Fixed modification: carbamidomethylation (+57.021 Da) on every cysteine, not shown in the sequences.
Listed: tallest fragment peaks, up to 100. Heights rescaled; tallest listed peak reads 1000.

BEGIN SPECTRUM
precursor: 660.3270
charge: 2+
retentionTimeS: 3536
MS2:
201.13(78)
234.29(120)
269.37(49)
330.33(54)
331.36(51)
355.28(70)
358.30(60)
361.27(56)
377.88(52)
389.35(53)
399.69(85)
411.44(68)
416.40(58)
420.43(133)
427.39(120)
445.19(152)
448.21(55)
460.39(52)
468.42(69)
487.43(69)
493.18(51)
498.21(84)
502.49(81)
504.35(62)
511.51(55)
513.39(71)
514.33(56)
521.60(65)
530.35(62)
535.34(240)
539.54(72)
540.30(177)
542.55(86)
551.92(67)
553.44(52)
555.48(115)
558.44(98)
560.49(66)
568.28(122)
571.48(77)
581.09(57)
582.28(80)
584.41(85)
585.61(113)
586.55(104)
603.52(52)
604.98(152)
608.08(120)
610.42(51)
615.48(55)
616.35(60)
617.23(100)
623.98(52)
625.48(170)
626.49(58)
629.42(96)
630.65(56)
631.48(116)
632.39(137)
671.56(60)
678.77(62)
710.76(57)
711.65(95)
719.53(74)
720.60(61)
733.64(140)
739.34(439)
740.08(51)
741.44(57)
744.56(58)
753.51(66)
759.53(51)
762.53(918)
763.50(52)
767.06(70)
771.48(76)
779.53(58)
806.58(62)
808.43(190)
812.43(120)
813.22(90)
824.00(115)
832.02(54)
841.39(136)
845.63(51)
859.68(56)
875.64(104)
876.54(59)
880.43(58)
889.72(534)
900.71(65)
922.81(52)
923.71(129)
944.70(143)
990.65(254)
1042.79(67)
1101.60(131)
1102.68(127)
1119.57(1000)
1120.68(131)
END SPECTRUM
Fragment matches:
ion	m/z
y2+	234.29
y3+	420.43
y4+	535.34
y6+	762.53
y7+	875.64
y8+	990.65
y9+	1119.57
b3+	330.33
b4+	445.19
b5+	558.44
b6+	671.56
b8+	900.71
y5-NH3+	632.39
y6-H2O+	744.56
y9-H2O+	1101.60
b4-H2O+	427.39
b5-H2O+	540.30
y6+ M+1	763.50
y7+ M+1	876.54
y9+ M+1	1120.68
Best match: TVEDLLNDWSK (secure, 99%)
Modified residues: none | Elemental formula: C58H90N14O21 | Calculated mass: 1318.6405 Da | Precursor error: -0.8 ppm | Backbone bonds with an ion: 8 of 10 | Observed mass: 1318.639 Da | Order taken from the database: T1-V2, S10-K11

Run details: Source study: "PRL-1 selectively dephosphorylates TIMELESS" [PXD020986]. Sample origin: Drosophila melanogaster. tagged TIM or PER with kinases, plus PRL-1 or PRL-1 dsRNA. Protein digestion was performed with trypsin. Spectra were recorded on LTQ Orbitrap Elite using CID fragmentation. Fragment masses are of low resolution, good to about 0.5 m/z.